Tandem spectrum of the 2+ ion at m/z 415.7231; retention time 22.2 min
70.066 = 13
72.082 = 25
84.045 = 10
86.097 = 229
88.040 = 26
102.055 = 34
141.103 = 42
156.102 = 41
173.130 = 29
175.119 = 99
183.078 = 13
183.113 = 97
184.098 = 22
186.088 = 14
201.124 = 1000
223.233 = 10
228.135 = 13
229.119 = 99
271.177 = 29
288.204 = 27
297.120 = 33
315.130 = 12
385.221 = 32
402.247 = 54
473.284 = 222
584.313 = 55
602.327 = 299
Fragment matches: 175.12 (y1), 288.20 (y2), 402.25 (y3), 473.28 (y4), 602.33 (y5), 229.12 (b2), 271.18 (y2-NH3), 385.22 (y3-NH3), 584.31 (y5-H2O), 88.04 (a1), 201.12 (a2), 186.09 (internal AN), 228.14 (internal NL), 297.12 (internal EAN-H2O), 315.13 (internal EAN), 84.05 (imm. E-H2O), 86.10 (imm. L/I), 102.06 (imm. E)
Putative IDs: {"DLEANLR": 0.99}
Elemental formula: C34H59N11O13
Calculated monoisotopic mass: 829.4294 Da
Share of listed intensity explained: 89%
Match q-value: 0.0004
Species: Sordaria macrospora
Precursor neutral mass: 829.432 Da

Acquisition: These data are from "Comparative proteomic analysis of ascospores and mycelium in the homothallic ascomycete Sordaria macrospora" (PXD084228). Sample organism: Sordaria macrospora. Protease for the digest: trypsin. MS instrument: Q Exactive HF | fragmentation: HCD.